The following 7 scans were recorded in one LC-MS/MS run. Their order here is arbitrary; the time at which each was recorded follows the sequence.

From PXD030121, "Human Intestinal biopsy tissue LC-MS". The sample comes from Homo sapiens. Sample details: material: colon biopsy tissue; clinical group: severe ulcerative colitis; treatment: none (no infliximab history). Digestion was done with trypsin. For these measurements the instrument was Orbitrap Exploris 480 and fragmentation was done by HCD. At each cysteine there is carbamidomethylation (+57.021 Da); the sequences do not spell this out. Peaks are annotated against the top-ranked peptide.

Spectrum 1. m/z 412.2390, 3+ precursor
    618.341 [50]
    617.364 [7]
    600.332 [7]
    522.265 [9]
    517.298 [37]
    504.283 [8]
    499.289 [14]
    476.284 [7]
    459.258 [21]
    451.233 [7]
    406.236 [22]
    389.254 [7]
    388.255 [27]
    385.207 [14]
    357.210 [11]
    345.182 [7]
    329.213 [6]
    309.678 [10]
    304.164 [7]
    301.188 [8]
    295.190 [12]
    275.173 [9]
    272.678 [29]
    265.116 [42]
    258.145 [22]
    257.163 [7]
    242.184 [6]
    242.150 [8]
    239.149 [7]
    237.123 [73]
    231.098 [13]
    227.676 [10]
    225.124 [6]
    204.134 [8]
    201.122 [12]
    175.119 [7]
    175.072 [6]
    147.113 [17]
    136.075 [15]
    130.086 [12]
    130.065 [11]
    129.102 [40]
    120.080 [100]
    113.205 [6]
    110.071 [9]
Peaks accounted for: 147.113 y(1) +K, 275.173 y(2) +Q, 388.255 y(3) +L, 517.298 y(4) +E, 618.341 y(5) +T, 309.678 y(5)^2+, 242.184 b(2) +LK, 357.210 b(3) +D, 617.364 b(5) +LF, 129.102 y(1)-18, 130.086 y(1)-17, 257.163 y(2)-18, 258.145 y(2)-17, 499.289 y(4)-18, 600.332 b(5)-17, 329.213 a(3), 406.236 precursor-18^3+, 231.098 TE internal, 242.150 LQ internal, 504.283 KDLF internal, 120.080 imm F
Ranked matches:
- LKDLFTELQK (99%)
Recorded at 44.9 min

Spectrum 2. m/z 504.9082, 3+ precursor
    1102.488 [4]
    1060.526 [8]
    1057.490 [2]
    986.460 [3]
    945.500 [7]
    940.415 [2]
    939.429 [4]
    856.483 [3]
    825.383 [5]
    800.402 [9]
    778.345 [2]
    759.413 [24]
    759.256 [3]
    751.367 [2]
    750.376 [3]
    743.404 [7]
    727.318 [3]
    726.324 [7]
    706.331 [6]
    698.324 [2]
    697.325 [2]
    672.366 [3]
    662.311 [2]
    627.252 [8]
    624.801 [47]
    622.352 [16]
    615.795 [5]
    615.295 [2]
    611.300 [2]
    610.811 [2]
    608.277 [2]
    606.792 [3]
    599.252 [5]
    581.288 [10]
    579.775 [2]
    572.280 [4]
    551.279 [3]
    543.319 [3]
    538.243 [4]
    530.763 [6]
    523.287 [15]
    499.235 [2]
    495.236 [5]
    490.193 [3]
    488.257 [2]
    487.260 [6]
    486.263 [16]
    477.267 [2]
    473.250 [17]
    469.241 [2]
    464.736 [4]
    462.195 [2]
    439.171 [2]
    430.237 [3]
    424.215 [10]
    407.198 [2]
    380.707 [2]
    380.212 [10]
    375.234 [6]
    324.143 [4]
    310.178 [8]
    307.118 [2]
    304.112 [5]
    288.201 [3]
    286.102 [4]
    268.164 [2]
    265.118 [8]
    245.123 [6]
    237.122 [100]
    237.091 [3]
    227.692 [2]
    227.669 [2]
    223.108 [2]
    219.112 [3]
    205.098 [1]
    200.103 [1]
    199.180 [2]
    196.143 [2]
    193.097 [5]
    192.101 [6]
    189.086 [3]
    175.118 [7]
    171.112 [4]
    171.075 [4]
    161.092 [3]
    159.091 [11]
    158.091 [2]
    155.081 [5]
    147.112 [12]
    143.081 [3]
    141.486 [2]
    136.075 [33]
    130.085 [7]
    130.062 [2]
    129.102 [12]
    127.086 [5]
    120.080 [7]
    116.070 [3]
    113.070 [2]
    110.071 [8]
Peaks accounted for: 147.112 y(1) +K, 310.178 y(2) +Y, 424.215 y(3) +N, 523.287 y(4) +V, 622.352 y(5) +V, 759.413 y(6) +H, 380.212 y(6)^2+, 945.500 y(7) +W, 473.250 y(7)^2+, 1060.526 y(8) +D, 530.763 y(8)^2+, 581.288 y(9)^2+ +T, 624.801 y(10)^2+ +S, 706.331 y(11)^2+ +Y, 265.118 b(2) +TY, 129.102 y(1)-18, 130.085 y(1)-17, 407.198 y(3)-17, 464.736 y(7)-17^2+, 572.280 y(9)-18^2+, 615.795 y(10)-18^2+, 697.325 y(11)-18^2+, 237.122 a(2), 499.235 precursor-17^3+, 161.092 ST-28 internal, 171.075 ST-18 internal, 189.086 ST internal, 286.102 STD-18 internal, 304.112 STD internal, 324.143 WH internal, 439.171 DWH internal, 490.193 STDW internal, 538.243 DWHV internal, 110.071 imm H, 136.075 imm Y, 159.091 imm W
Ranked matches:
- TYSTDWHVVNYK (99%)
Another precursor seems to contribute: GPLAELPSAR/2 at m/z 505.78, with 155.081 b(2), 175.118 y(1), 268.164 b(3), 430.237 y(4), 672.366 y(6), 743.404 y(7), 856.483 y(8)
Recorded at 34.3 min

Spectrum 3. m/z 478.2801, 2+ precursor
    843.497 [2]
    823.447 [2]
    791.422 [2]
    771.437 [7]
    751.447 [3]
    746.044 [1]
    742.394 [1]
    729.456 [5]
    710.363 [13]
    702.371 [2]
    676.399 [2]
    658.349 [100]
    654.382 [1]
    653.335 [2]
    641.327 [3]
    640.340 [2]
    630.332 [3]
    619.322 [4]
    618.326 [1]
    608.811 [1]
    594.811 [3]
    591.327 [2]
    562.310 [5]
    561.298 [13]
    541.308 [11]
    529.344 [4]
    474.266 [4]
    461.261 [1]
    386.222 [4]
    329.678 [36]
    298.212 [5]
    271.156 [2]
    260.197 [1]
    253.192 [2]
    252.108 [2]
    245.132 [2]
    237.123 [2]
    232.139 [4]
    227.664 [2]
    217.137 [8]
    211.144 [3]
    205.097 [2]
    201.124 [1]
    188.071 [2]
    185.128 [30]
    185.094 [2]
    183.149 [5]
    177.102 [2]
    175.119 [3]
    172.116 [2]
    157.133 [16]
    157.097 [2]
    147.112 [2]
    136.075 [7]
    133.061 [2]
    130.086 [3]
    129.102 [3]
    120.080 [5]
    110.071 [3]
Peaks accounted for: 175.119 y(1) +R, 232.139 y(2) +G, 474.266 y(4) +LE, 561.298 y(5) +S, 658.349 y(6) +P, 329.678 y(6)^2+, 771.437 y(7) +I, 386.222 y(7)^2+, 185.128 b(2) +AL, 298.212 b(3) +I, 640.340 y(6)-18, 641.327 y(6)-17, 157.133 a(2), 157.097 PS-28 internal, 183.149 IP-28 internal, 185.094 PS internal, 201.124 SL internal, 211.144 IP internal
Ranked matches:
- ALIPSLEGR (99%)
Recorded at 45.8 min

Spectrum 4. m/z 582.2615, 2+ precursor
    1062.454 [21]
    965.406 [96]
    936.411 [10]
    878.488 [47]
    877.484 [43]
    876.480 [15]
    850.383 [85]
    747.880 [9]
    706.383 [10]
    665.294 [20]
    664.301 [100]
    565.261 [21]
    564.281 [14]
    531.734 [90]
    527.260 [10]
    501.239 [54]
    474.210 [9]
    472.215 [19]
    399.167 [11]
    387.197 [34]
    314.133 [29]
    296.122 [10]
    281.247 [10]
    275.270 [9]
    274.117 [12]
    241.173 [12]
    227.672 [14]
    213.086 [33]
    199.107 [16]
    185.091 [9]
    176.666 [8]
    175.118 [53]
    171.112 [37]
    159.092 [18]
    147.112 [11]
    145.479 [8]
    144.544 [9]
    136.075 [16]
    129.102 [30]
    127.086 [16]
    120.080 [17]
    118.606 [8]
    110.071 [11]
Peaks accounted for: 175.118 y(1) +R, 387.197 y(3) +PD, 501.239 y(4) +N, 664.301 y(5) +Y, 850.383 y(6) +W, 965.406 y(7) +D, 1062.454 y(8) +P, 531.734 y(8)^2+, 199.107 b(2) +TP, 314.133 b(3) +D, 296.122 b(3)-18, 171.112 a(2), 185.091 PD-28 internal, 213.086 PD internal, 399.167 PDW internal, 136.075 imm Y, 159.092 imm W
Ranked matches:
- TPDWYNPDR (99%)
Recorded at 28.3 min

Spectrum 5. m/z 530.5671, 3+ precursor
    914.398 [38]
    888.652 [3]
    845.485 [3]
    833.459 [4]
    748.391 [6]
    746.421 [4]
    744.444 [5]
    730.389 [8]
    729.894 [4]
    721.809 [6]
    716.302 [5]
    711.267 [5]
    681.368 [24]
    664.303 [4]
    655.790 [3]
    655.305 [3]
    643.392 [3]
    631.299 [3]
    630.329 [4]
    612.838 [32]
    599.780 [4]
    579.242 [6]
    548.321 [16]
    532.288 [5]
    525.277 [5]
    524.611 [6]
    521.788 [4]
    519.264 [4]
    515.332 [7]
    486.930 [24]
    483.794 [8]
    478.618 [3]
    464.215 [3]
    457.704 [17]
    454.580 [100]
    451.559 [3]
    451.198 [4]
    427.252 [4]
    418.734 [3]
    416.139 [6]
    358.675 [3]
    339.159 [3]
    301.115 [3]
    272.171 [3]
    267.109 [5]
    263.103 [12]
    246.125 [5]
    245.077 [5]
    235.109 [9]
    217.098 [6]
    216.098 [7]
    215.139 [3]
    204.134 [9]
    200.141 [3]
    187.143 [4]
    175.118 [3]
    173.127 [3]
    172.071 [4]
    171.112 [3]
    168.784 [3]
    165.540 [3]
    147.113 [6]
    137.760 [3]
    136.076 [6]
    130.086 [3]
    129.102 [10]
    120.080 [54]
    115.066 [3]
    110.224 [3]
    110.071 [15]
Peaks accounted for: 147.113 y(1) +K, 204.134 y(2) +G, 464.215 y(4) +ME, 579.242 y(5) +D, 716.302 y(6) +H, 914.398 y(8) +PT, 457.704 y(8)^2+, 599.780 y(11)^2+ +NGL, 664.303 y(12)^2+ +E, 721.809 y(13)^2+ +D, 263.103 b(2) +FD, 129.102 y(1)-18, 130.086 y(1)-17, 655.790 y(12)-17^2+, 235.109 a(2), 301.115 ENG internal, 416.139 DENG internal, 110.071 imm H, 120.080 imm F
Ranked matches:
- FDENGLPTHDMEGK (99%)
Recorded at 26.5 min

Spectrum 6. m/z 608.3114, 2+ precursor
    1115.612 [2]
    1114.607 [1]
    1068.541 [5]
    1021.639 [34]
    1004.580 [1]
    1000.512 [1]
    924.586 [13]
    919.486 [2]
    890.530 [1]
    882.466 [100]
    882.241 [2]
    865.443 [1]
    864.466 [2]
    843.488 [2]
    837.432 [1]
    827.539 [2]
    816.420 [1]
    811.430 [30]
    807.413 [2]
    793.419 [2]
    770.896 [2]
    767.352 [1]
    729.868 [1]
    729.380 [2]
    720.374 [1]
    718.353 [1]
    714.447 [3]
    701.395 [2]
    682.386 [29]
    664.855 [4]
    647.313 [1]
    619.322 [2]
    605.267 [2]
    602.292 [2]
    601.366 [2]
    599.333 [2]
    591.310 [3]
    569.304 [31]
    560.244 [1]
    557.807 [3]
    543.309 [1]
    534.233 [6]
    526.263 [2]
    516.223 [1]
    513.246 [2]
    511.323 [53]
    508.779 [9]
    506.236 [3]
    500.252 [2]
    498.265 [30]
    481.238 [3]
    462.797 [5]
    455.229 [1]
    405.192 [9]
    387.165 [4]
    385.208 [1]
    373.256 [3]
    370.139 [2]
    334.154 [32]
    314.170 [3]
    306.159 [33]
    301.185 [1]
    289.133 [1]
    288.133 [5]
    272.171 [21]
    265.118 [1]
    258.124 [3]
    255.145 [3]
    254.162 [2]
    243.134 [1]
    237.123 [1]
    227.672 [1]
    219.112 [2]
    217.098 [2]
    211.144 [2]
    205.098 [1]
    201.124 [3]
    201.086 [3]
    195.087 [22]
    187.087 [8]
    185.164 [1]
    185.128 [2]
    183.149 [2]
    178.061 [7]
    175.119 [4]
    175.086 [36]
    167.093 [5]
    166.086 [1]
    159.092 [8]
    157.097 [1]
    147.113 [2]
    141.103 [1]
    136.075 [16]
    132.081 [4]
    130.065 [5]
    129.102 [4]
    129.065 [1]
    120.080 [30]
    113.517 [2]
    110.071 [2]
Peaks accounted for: 175.119 y(1) +R, 272.171 y(2) +P, 498.265 y(4) +PE, 569.304 y(5) +A, 682.386 y(6) +L, 811.430 y(7) +E, 882.466 y(8) +A, 1068.541 y(9) +W, 334.154 b(2) +FW, 405.192 b(3) +A, 534.233 b(4) +E, 647.313 b(5) +L, 718.353 b(6) +A, 254.162 y(2)-18, 255.145 y(2)-17, 481.238 y(4)-17, 793.419 y(7)-18, 865.443 y(8)-17, 526.263 y(9)-17^2+, 516.223 b(4)-18, 306.159 a(2), 506.236 a(4), 619.322 a(5), 185.128 LA internal, 201.086 AE internal, 243.134 EL internal, 258.124 WA internal, 314.170 AEL internal, 385.208 AELA internal, 387.165 WAE internal, 500.252 WAEL internal, 120.080 imm F, 159.092 imm W
Ranked matches:
- FWAELAPEPR (99%)
Another precursor seems to contribute: GHPPLLLDVVR/2 at m/z 608.36, with 195.087 b(2), 373.256 y(3), 601.366 y(5), 714.447 y(6), 924.586 y(8), 1021.639 y(9)
Recorded at 55.6 min

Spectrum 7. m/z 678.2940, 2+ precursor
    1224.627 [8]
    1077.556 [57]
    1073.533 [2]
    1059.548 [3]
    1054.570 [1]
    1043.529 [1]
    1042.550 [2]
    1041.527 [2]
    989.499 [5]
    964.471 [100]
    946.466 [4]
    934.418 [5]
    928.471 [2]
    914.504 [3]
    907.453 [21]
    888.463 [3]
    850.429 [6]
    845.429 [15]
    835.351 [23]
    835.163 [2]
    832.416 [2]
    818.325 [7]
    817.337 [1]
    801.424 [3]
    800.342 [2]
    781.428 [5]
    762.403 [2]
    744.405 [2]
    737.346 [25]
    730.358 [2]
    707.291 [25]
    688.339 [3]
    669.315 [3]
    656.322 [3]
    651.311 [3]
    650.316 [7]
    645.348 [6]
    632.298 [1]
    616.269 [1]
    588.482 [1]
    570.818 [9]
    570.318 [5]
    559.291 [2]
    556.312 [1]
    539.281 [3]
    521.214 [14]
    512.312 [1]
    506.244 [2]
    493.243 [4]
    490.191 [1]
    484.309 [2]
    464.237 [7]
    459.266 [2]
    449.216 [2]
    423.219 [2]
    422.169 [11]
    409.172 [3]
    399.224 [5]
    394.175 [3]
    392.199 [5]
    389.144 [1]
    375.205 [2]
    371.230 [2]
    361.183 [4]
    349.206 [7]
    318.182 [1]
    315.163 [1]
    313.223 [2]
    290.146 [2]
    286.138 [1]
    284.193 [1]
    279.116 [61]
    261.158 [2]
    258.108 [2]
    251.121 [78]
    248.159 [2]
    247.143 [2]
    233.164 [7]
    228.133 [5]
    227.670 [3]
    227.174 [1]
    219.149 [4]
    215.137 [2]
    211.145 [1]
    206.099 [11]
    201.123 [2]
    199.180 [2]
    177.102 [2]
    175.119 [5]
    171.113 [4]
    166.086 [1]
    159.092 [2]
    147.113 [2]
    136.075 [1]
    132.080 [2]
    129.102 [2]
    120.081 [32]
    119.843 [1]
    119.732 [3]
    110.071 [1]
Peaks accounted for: 175.119 y(1) +R, 290.146 y(2) +D, 361.183 y(3) +A, 521.214 y(4) +C, 707.291 y(5) +W, 835.351 y(6) +Q, 934.418 y(7) +V, 422.169 b(3) +[Gln->pyro-Glu]-QYF, 817.337 y(6)-18, 818.325 y(6)-17, 409.172 y(6)-18^2+, 394.175 a(3), 120.081 imm F, 136.075 imm Y, 159.092 imm W
Ranked matches:
- [Gln->pyro-Glu]-QYFVQWCADR (99%)
Another precursor seems to contribute: MFIGGLSWDTTK/2 at m/z 678.34, with 147.113 y(1), 248.159 y(2), 279.116 b(2), 349.206 y(3), 392.199 b(3), 464.237 y(4), 506.244 b(5), 650.316 y(5), 737.346 y(6), 850.429 y(7), 907.453 y(8), 964.471 y(9), 1077.556 y(10), 1224.627 y(11)
Recorded at 69.9 min